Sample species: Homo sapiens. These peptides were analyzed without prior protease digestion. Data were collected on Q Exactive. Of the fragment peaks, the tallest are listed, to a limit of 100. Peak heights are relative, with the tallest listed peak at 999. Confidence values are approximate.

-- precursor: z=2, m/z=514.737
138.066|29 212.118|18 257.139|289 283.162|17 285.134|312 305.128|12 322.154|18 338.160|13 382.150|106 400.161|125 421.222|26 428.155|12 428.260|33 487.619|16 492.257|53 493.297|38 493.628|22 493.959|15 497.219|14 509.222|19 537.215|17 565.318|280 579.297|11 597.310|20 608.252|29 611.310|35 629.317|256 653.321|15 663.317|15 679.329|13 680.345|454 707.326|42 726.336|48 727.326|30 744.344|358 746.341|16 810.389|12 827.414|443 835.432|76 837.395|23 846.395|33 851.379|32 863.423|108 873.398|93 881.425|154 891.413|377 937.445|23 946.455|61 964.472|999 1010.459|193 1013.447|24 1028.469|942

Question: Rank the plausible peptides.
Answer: HFDHAVRM[Oxidation]
Estimated probability: 90%

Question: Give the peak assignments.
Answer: y2 +RM[Oxidation] at 322.15; y3 +V at 421.22; y4 +A at 492.26; y5 +H at 629.32; y6 +D at 744.34; y7 +F at 891.41; b2 +HF at 285.13; b3 +D at 400.16; b4 +H at 537.22; b5 +A at 608.25; b6 +V at 707.33; b7 +R at 863.42; y2-NH3 at 305.13; y4-CH4SO at 428.26; y5-CH4SO at 565.32; y6-CH4SO at 680.35; y6-H2O at 726.34; y6-NH3 at 727.33; y7-CH4SO at 827.41; y7-H2O at 873.40; b3-H2O at 382.15; b7-NH3 at 846.40; a2 at 257.14; a4 at 509.22; a6 at 679.33; a7 at 835.43; precursor at 1028.47

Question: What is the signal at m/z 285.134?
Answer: Assignment for m/z 285.134: b2, i.e. the first 2 residues (HF), charge 1+.